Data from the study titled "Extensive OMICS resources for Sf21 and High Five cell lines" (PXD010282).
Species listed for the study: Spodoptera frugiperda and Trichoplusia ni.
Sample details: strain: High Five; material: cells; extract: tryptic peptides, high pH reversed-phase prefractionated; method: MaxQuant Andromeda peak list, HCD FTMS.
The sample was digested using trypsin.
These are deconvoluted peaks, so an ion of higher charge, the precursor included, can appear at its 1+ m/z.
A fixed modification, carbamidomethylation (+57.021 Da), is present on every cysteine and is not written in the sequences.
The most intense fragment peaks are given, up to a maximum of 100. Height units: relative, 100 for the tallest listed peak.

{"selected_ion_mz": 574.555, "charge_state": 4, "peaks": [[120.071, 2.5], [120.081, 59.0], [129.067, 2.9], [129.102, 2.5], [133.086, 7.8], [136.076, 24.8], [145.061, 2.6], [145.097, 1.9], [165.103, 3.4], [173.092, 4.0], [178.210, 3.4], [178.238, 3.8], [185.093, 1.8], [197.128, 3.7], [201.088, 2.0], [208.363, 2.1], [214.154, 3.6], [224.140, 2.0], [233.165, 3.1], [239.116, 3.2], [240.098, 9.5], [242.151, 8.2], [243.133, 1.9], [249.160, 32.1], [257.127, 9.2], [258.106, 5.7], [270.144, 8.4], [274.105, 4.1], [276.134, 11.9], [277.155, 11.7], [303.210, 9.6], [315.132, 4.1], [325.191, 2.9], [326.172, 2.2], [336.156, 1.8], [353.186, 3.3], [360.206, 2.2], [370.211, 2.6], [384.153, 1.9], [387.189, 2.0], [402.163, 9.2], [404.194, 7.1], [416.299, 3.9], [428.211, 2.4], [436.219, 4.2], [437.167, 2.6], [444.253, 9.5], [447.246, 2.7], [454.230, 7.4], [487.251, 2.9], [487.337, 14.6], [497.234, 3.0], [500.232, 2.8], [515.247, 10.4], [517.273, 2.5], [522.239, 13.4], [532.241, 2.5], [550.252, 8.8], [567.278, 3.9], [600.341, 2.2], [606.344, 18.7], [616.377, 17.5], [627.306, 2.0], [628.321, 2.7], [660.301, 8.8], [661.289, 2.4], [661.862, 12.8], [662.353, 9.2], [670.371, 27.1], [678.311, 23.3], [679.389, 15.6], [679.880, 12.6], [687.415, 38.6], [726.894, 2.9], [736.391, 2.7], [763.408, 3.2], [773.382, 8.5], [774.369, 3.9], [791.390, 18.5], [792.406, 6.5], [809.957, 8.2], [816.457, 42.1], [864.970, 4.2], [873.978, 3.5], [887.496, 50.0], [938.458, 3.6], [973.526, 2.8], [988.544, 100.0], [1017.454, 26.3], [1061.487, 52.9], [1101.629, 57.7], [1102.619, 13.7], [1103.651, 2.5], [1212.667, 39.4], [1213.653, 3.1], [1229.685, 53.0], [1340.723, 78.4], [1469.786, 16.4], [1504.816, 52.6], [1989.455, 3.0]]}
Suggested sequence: LYSGEQLFQQLTAEAEALRK
P(correct): 99%
PTMs: none
Monoisotopic mass: 2294.1907 Da
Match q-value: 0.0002
Protein: Leucine-rich repeat-containing protein 47-like (LOC113495731, A0A7E5VQ37)
Residues whose order the peaks leave open: L1-Y2, S3-E5, L18-K20
Explained peaks: 416.299 is y3, 487.337 is y4, 616.377 is y5, 687.415 is y6, 816.457 is y7, 887.496 is y8, 444.253 is y8^2, 988.544 is y9, 1101.629 is y10, 1229.685 is y11, 1504.816 is y13, 277.155 is b2, 550.252 is b5, 678.311 is b6, 791.390 is b7, 938.458 is b8, 129.102 is y1-H2O, 1212.667 is y11-NH3, 606.344 is y11-H2O^2, 1340.723 is y12-NH3, 670.371 is y12-H2O^2, 864.970 is y15-NH3^2, 532.241 is b5-H2O, 660.301 is b6-H2O, 661.289 is b6-NH3, 773.382 is b7-H2O, 774.369 is b7-NH3, 249.160 is a2, 145.061 is int SG, 145.097 is int TA-CO, 173.092 is int TA, 201.088 is int AE, 214.154 is int QL-CO, 242.151 is int QL, 257.127 is int QQ, 274.105 is int SGE, 276.134 is int FQ, 315.132 is int GEQ, 370.211 is int QQL, 402.163 is int SGEQ, 404.194 is int FQQ, 437.167 is int YSGE, 120.081 is imm F, 136.076 is imm Y